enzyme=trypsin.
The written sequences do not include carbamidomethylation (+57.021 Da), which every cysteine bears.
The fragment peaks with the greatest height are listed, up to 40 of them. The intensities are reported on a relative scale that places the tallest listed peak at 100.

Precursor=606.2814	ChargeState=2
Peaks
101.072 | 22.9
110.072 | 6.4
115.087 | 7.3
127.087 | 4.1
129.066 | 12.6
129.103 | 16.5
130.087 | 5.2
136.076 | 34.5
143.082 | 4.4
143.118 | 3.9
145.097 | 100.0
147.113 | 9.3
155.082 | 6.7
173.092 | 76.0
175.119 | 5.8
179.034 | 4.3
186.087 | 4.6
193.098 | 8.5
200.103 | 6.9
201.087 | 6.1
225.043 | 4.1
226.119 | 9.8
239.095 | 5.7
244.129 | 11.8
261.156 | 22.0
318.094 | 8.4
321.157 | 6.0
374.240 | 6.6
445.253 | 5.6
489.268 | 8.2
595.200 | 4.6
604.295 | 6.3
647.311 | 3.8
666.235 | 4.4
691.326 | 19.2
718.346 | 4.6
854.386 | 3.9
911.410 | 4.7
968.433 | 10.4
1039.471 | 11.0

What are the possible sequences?
TAAGGYSDDINK - secure, 99%

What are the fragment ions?
y1	147.11
y2	261.16
y3	374.24
y4	489.27
y5	604.30
y6	691.33
y7	854.39
y8	911.41
y9	968.43
y10	1039.47
b2	173.09
b3	244.13
y1-H2O	129.10
y1-NH3	130.09
b2-H2O	155.08
b3-H2O	226.12
a2	145.10
AG-CO internal	101.07
AA-CO internal	115.09
AG internal	129.07
AA internal	143.08
AGG internal	186.09
AAG internal	200.10
SDD internal	318.09
Y immonium	136.08

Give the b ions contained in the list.
b2 and b3.

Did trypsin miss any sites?
The peptide contains none.